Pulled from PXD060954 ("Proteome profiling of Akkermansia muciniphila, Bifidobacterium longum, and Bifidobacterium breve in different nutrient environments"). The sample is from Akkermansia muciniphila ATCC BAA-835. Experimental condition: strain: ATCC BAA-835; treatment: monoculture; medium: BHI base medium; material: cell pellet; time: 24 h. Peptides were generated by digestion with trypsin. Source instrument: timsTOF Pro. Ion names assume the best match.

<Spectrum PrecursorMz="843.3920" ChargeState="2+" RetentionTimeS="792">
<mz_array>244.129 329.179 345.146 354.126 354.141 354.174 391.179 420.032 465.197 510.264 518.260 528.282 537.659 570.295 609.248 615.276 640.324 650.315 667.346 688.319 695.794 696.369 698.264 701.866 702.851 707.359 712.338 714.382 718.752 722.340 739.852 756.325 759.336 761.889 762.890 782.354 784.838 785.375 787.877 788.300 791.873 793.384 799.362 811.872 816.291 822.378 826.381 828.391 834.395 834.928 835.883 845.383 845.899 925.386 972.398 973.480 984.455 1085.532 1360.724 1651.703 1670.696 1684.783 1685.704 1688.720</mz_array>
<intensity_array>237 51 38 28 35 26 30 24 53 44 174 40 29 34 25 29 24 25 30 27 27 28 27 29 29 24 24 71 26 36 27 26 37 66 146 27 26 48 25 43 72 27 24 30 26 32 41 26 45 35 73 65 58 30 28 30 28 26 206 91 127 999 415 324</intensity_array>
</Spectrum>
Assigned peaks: y2 = 244.129 | y8 = 972.398 | b5 = 518.260 | b7 = 714.382 | b10 = 1085.532 | y3-H2O = 354.174 | y6-NH3 = 698.264 | b7-H2O = 696.369 | precursor-H2O++ = 834.395
Interpretation: IGISM(ox)PVEQNNDQPQ
Confidence: fairly confident
Next best: none
Mods: oxidation on M5 | Elemental formula: C69H112N20O27S | Theoretical neutral mass: 1684.7726 Da | Precursor error: -1.9 ppm | Share of listed intensity explained: 14% | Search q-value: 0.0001 | From protein: Alpha-2-macroglobulin domain protein (Amuc_1565, B2ULJ9) | Protein positions: 2111-2125